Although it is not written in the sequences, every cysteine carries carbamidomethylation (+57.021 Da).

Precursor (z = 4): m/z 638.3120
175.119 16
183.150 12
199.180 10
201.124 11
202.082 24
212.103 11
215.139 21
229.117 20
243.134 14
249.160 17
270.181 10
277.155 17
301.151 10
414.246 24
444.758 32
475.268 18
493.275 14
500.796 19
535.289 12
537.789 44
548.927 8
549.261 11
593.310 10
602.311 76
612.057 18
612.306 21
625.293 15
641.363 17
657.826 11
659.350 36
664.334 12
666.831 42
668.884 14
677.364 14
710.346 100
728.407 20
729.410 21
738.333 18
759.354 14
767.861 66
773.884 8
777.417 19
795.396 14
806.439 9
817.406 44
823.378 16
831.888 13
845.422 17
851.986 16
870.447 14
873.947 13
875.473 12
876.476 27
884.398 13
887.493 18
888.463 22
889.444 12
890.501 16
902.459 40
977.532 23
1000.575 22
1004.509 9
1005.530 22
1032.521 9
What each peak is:
* 175.119 = y(1) +R
* 444.758 = y(7)^2+
* 537.789 = y(9)^2+ +AD
* 602.311 = y(10)^2+ +E
* 666.831 = y(11)^2+ +E
* 710.346 = y(12)^2+ +S
* 767.861 = y(13)^2+ +D
* 831.888 = y(14)^2+ +Q
* 625.293 = y(16)^3+ +PN
* 243.134 = b(2) +EL
* 493.275 = b(4) +LH
* 677.364 = b(6) +PS
* 888.463 = b(8) +PN
* 593.310 = y(10)-18^2+
* 657.826 = y(11)-18^2+
* 759.354 = y(13)-17^2+
* 823.378 = y(14)-17^2+
* 475.268 = b(4)-18
* 659.350 = b(6)-18
* 870.447 = b(8)-18
* 215.139 = a(2)
* 201.124 = internal-SI
* 212.103 = internal-PN
Best candidate: ELLHPSPNQDSEEADSIPRPYR
Certainty: 99%
Other candidates: n/a
Monoisotopic mass: 2549.2146 Da
Error: +1.7 ppm
Share of listed intensity explained: 48%
Cleavages seen: 11 of 21
Protein: Zinc finger protein 646 (ZNF646, O15015)
Location: 28-49
Residues the ladder does not order: E1-L2, L3-H4, P5-S6, P7-N8, A14-D15, S16-Y21

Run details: The sample was prepared from Homo sapiens. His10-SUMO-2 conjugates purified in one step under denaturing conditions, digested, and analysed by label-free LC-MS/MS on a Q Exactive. The sample: strain: U2OS; treatment: hydroxyurea; time: 24 h; extract: His10-SUMO-2 conjugate purification (denaturing). The peptides result from digestion with trypsin. The fragments were produced by HCD.